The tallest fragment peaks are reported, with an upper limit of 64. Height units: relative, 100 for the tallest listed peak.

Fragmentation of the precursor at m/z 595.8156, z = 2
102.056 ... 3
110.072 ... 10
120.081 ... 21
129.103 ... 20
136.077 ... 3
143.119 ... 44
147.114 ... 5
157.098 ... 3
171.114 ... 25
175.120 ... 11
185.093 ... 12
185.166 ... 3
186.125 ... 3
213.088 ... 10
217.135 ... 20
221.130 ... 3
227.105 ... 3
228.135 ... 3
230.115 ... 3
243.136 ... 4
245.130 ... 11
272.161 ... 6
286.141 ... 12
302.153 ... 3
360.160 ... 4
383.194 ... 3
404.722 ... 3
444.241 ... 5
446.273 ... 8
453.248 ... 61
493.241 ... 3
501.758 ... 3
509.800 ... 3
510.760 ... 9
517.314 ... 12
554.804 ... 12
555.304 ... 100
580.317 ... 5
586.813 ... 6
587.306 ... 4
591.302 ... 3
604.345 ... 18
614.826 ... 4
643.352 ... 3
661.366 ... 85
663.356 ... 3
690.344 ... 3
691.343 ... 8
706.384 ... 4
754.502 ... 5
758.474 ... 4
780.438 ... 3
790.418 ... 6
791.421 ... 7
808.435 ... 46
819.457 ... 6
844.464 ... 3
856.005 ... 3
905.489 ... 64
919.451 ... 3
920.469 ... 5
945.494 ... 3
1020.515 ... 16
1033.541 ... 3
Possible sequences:
* GIDPFGSATVAR, probability 99%
PTMs: none | Error: +6.3 ppm | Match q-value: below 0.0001 | Protein: Xylose isomerase (xylA, A0A8S0W9H5) | Measured neutral mass: 1189.617 Da | Residues the ladder does not order: G1-I2, T9-A11
Assigned peaks:
m/z 120.081: immonium F
m/z 143.119: a2
m/z 171.114: b2
m/z 175.120: y1
m/z 185.093: int. DP-CO
m/z 213.088: int. DP
m/z 217.135: int. PF-CO
m/z 245.130: int. PF
m/z 272.161: int. ATV
m/z 286.141: b3
m/z 302.153: int. PFG
m/z 360.160: int. DPF
m/z 383.194: b4
m/z 404.722: y8^2
m/z 444.241: y9-H2O^2
m/z 446.273: y4
m/z 453.248: y9^2
m/z 501.758: y10-H2O^2
m/z 510.760: y10^2
m/z 517.314: y5
m/z 586.813: precursor-H2O^2
m/z 587.306: precursor-NH3^2
m/z 604.345: y6
m/z 643.352: y7-H2O
m/z 661.366: y7
m/z 790.418: y8-H2O
m/z 808.435: y8
m/z 905.489: y9
m/z 1020.515: y10

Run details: The biological source of the sample is Acididesulfobacillus acetoxydans. Experimental condition: strain: DSM 29876; material: cells; medium: anoxic basal medium with glycerol and yeast extract; time: mid-exponential phase; treatment: nitrate as electron acceptor (20 mM nitrate). Cleaved with trypsin. The fragmentation method was HCD, and the measurements were made on Orbitrap Exploris 480.